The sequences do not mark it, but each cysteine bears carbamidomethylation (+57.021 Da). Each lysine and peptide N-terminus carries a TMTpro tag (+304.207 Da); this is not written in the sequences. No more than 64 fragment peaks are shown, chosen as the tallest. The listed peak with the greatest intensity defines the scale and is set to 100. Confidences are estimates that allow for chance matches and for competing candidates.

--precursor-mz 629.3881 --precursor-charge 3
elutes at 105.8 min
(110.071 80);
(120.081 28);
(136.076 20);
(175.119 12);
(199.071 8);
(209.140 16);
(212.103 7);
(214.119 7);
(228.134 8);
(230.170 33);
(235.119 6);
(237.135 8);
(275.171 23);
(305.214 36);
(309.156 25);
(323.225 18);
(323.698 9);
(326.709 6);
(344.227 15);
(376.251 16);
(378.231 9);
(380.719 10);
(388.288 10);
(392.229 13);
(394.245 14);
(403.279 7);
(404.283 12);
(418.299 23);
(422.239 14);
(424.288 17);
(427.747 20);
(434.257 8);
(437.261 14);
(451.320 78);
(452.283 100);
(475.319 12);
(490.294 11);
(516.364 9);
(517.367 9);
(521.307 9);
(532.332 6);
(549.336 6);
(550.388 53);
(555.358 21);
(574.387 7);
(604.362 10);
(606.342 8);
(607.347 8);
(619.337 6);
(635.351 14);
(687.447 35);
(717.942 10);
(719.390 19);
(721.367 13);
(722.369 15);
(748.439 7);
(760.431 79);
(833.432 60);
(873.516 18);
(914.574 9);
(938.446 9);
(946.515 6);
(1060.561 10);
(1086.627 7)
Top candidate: FPPNIVNIHVK - 0.99
Mods: only the fixed ones
Chemical formula: C77[13C]14H146N18[15N]4O20
Bond coverage: 9 of 10
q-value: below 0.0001
Source protein: Latent-transforming growth factor beta-binding protein 1 (LTBP1, Q14766)
Residues: 478-488
Order taken from the database: P3-N4
Fragment matches:
110.071 Imm-H
120.081 Imm-F
209.140 internal HV-CO
212.103 internal PN
214.119 internal VN
228.134 internal NI
237.135 internal HV
305.214 cleaved tag
309.156 internal PPN
344.227 y3++
422.239 internal PPNI
424.288 a1+
451.320 y1+
452.283 b1+
521.307 internal PPNIV
549.336 b2+
550.388 y2+
555.358 y7-NH3++
635.351 internal PPNIVN
687.447 y3+
717.942 y10++
760.431 b4+
873.516 b5+
914.574 y5+
1086.627 b7+

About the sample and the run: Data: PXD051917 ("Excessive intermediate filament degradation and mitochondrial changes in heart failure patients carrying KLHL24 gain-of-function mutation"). Source organism: Homo sapiens. Proteins were cut into peptides with trypsin. Instrument and fragmentation method: Orbitrap Exploris 480, HCD.